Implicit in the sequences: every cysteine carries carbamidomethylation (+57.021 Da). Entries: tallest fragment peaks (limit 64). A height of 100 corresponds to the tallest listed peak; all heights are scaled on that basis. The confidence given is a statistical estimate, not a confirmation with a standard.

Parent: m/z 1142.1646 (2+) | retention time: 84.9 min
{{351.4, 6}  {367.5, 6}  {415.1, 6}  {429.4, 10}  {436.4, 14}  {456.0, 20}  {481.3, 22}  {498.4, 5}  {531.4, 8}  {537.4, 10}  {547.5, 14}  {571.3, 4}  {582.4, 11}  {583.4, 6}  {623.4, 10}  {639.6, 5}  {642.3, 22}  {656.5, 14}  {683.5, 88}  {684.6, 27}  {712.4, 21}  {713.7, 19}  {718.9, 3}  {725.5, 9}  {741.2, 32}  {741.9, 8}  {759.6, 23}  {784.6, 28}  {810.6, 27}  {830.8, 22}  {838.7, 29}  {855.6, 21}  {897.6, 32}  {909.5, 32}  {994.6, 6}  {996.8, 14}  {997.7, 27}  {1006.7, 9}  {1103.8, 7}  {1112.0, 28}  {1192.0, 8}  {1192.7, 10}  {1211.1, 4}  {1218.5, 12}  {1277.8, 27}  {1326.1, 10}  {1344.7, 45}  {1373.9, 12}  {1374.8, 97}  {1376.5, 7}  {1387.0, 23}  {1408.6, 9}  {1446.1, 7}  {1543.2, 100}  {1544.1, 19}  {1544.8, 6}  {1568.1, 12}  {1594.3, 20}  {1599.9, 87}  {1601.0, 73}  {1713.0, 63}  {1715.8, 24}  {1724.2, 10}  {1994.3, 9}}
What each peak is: 683.5 y6+; 784.6 y7+ +T; 897.6 y8+ +I; 996.8 y9+ +V; 1277.8 y12+ +PAL; 639.6 y12++; 1374.8 y13+ +P; 1446.1 y14+ +A; 1543.2 y15+ +P; 1599.9 y16+ +G; 1713.0 y17+ +L; 1994.3 y20+ +PLA; 997.7 y20++; 571.3 b6+; 741.2 b8+ +LG; 838.7 b9+ +P; 909.5 b10+ +A; 1006.7 b11+ +P; 1103.8 b12+ +P; 1387.0 b15+ +ALV; 656.5 a7+; 810.6 a9+; 1544.1 y15+ isotope
Sequences that fit:
#1 AAFPLALGPAPPALVITPPSQVR [99%]
Modifications: none; Monoisotopic mass: 2282.3151 Da; Error: -0.2 ppm; Precursor neutral mass: 2282.315 Da; Residues the ladder does not order: A1-F3, P4-A6, A13-L14, P18-R23

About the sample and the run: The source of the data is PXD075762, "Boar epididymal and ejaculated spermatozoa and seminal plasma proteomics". Sample: Sus scrofa domesticus. Conditions of this sample: strain: Pietrain; material: epididymal spermatozoa; health: mature fertile; fraction: gel band 14; extract: SDS extraction, SDS-PAGE in-gel tryptic digest. Digestion protease: trypsin. The peptide ions were fragmented by CID; the mass spectrometer was LTQ Orbitrap Velos. Expect fragment mass errors of up to 0.5 m/z.